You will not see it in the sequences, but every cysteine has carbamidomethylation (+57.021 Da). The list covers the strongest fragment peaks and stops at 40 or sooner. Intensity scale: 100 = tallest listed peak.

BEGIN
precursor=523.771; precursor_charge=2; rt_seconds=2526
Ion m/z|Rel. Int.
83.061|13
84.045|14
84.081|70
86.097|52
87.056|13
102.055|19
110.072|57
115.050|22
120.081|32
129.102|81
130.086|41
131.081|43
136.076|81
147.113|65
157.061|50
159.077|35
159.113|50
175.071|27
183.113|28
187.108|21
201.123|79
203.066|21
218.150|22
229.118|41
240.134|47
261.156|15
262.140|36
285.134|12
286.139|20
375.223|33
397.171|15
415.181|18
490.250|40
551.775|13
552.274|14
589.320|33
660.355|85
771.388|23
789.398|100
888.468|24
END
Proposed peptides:
1. ASVEAVDIDK, 99%
PTMs: none
Elemental formula: C44H75N11O18
Bonds covered: 8 of 9
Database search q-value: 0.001
Species: Segatella baroniae
Cleavage: one end was not made by the enzyme
Stretches of unproven order: A1-S2
Labelled peaks: {"147.113": "y1", "262.140": "y2", "375.223": "y3", "490.250": "y4", "589.320": "y5", "660.355": "y6", "789.398": "y7", "888.468": "y8", "159.077": "b2", "129.102": "y1-H2O", "130.086": "y1-NH3", "771.388": "y7-H2O", "240.134": "b3-H2O", "131.081": "a2", "159.113": "int. SV-CO", "187.108": "int. SV", "201.123": "int. VE-CO", "229.118": "int. VE", "286.139": "int. AVD", "415.181": "int. EAVD", "84.045": "imm E-H2O", "84.081": "imm K-NH3", "86.097": "imm L/I", "102.055": "imm E"}

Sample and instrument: The origin of the sample is Segatella baroniae B14. Recorded for this sample: strain: B14; material: cells; medium: M2-B. Digestion protease: trypsin. The peptide ions were fragmented by HCD; the mass spectrometer was Q Exactive HF.